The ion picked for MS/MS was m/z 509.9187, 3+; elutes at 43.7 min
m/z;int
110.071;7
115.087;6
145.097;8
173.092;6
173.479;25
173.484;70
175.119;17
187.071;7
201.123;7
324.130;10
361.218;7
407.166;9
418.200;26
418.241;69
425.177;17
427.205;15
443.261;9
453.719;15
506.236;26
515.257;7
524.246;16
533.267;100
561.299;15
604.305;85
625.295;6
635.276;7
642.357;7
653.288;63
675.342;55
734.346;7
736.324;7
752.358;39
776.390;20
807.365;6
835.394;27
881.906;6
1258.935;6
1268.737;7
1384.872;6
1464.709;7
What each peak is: y1 +R (175.119); y3 +SV (361.218); y4 +G (418.241); y5 +D (533.267); y6 +A (604.305); y7 +A (675.342); y8 +T (776.390); b2 +DA (187.071); b3 +H (324.130); b4 +T (425.177); b5 +V (524.246); b6 +E (653.288); b7 +V (752.358); b8++ +T (427.205); y5-H2O (515.257); b4-H2O (407.166); b5-H2O (506.236); b6-H2O (635.276); b7-H2O (734.346); b8-H2O (835.394); b8-H2O++ (418.200); b9-H2O++ (453.719); a6 (625.295); internal TA-CO (145.097); internal TA (173.092); internal TV (201.123); imm. H (110.071)
Interpretation: DAHTVEVTAADGSVR, 0.99
PTMs: none
Elemental formula: C62H102N20O25
Calculated monoisotopic mass: 1526.7325 Da
Precursor error: +1.2 ppm
Bonds covered: 12 of 14
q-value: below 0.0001
Taxon: Chlamydomonas reinhardtii
Neutral mass: 1526.734 Da

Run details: Organism of origin: Chlamydomonas reinhardtii. Sample details: material: soluble secretome of mating gametes; extract: SDS-PAGE gel slice, tryptic digest. The proteins underwent trypsin digestion. Instrument used: Orbitrap Fusion. Fragmentation used: HCD.